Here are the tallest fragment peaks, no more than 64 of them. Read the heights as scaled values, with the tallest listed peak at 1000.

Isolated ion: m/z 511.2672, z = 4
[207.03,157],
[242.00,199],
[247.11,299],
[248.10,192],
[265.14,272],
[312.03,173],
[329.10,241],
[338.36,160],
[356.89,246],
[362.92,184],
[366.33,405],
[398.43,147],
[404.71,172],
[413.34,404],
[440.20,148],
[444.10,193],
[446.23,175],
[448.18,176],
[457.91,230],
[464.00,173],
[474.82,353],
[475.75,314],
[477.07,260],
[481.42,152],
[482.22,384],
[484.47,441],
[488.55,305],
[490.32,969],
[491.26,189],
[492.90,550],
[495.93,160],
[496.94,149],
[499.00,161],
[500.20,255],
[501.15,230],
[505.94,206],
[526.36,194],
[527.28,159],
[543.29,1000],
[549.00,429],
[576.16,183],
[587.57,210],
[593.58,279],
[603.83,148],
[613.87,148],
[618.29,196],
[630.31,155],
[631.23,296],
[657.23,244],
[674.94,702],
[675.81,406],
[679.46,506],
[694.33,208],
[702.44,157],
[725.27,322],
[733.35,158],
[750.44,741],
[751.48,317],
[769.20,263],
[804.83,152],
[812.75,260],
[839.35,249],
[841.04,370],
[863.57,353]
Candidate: K(+8)QPGSSTSSSSHLAK(+8)PSSSR(+10)
Assignment confidence: high, 99%
Lower-ranked matches: none
Mass error: -0.1 ppm | Intensity explained: 29% | Bonds covered: 10 of 19 | Protein's organism: Homo sapiens | Stretches of unproven order: K1-Q2, G4-S5, S8-H12, S17-R20
Fragment matches:
b2: 265.14
y4: 446.23
y5: 543.29
y13++: 674.94
y6: 679.46
b7: 694.33
y14++: 725.27
y7: 750.44
y7 iso1: 751.48
y15++: 769.20
y17++: 841.04
y8: 863.57

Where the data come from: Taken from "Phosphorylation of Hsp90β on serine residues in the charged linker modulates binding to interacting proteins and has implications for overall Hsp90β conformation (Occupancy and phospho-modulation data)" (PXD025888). Origin (species): Homo sapiens. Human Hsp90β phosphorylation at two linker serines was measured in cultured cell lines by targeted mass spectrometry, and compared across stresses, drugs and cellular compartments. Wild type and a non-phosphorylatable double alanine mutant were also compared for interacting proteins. Mass spectrometer used: Orbitrap Fusion. MS2 resolution: low (0.5 m/z tolerance).